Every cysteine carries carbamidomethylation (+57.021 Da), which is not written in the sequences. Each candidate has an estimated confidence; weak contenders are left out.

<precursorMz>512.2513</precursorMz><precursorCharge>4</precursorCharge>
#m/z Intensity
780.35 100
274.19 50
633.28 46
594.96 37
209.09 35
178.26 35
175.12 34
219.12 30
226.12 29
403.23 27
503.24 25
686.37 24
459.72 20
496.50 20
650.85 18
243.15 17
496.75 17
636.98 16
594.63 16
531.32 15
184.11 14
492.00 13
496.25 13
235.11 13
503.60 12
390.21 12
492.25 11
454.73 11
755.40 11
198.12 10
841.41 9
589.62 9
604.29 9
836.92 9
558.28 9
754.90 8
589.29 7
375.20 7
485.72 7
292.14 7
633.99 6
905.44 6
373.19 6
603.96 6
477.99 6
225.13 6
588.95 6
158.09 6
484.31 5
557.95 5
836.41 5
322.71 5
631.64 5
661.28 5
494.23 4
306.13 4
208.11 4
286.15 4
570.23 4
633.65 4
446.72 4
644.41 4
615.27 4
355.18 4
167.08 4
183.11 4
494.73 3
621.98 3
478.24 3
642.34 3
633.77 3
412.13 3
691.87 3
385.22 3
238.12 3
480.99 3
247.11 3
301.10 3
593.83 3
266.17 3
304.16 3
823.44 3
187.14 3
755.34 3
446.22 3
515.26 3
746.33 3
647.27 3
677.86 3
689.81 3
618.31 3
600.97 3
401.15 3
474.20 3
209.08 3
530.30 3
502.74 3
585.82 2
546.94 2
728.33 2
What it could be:
#1 M[+15.9949]VQM[+31.9898]HANQREEIKEVR	fairly high, 90%
Precursor error: -1.0 ppm
Bond coverage: 12 of 15
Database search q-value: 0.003
Measured neutral mass: 2044.976 Da
Matched peaks: 158.09 -> y1-NH3; 175.12 -> y1; 183.11 -> b2-CH4SO; 219.12 -> a2; 247.11 -> b2; 266.17 -> y4++; 274.19 -> y2; 322.71 -> y5++; 385.22 -> y3-H2O; 403.23 -> y3; 496.25 -> p-CH4SO++++; 496.50 -> p-CH4SO++++ M+1; 496.75 -> p-CH4SO++++ M+2; 503.60 -> y12+++; 531.32 -> y4; 557.95 -> y13+++; 558.28 -> y13+++ M+1; 593.83 -> y9++; 633.65 -> y15+++; 633.99 -> y15+++ M+1; 642.34 -> y10-NH3++; 644.41 -> y5; 650.85 -> y10++; 677.86 -> y11-NH3++; 686.37 -> y11++; 754.90 -> y12++; 755.40 -> y12++ M+1; 836.41 -> y13++; 836.92 -> y13++ M+1

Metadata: Cleaved with trypsin. Precursors were fragmented using HCD; instrument: Orbitrap Fusion Lumos.